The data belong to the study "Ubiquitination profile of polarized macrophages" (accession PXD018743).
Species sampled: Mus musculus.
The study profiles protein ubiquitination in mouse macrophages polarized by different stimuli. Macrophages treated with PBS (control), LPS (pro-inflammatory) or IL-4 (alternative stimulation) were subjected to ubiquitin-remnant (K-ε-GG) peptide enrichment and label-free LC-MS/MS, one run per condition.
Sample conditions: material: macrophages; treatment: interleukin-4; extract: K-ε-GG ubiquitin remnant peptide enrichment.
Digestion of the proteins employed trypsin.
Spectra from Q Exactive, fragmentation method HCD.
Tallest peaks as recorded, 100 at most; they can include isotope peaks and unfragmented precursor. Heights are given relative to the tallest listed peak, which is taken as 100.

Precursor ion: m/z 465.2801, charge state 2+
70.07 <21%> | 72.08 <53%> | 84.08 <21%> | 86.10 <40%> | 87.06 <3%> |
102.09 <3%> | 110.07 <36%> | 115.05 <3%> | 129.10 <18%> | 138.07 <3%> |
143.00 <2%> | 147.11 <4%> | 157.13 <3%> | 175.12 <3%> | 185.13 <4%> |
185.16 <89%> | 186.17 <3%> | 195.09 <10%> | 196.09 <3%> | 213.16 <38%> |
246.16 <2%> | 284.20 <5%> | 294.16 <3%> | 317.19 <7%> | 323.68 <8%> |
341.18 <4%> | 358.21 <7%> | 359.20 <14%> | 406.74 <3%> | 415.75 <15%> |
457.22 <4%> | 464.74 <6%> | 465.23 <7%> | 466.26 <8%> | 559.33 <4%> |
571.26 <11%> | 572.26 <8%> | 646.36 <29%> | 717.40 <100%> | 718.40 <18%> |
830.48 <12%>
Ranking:
* VLASK[GG]AAR: 99%
Chemical formula: C39H72N14O12
Monoisotopic mass: 928.5454 Da
Precursor error: +0.3 ppm
Bond coverage: 7 of 7
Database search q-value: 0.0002
Protein's organism: Mus musculus
Observed mass: 928.546 Da
Residues the ladder does not order: none
Assignments:
m/z 175.12: y1
m/z 246.16: y2
m/z 317.19: y3
m/z 559.33: y4
m/z 646.36: y5
m/z 323.68: y5 2+
m/z 717.40: y6
m/z 359.20: y6 2+
m/z 830.48: y7
m/z 415.75: y7 2+
m/z 213.16: b2
m/z 284.20: b3
m/z 406.74: y7-H2O 2+
m/z 185.16: a2
m/z 157.13: LA-CO internal
m/z 185.13: LA internal
m/z 72.08: immonium V
m/z 86.10: immonium L/I
m/z 186.17: a2 isotope
m/z 718.40: y6 isotope
Looks chimeric with: HGVYNPNK/2 at m/z 464.73, with y1 147.11, b2 195.09, b3 294.16, y3 358.21, b4 457.22, b5 571.26